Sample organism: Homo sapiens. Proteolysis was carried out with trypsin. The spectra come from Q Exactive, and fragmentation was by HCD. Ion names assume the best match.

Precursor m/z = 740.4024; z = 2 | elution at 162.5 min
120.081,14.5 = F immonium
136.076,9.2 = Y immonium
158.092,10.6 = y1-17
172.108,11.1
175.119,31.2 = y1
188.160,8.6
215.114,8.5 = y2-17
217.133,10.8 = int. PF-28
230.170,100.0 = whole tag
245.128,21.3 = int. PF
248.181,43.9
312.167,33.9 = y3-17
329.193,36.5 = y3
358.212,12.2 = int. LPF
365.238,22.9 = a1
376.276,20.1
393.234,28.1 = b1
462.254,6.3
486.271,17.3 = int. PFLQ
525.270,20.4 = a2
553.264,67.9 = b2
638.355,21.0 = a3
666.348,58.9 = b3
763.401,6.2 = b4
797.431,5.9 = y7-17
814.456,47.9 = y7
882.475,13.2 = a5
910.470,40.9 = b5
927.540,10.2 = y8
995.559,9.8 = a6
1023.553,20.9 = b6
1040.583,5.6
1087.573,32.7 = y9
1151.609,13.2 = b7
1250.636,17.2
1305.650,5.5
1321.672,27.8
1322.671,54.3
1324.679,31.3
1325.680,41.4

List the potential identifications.
[TMT6plex]-YC[Carbamidomethyl]LPFLQPGR (0.99)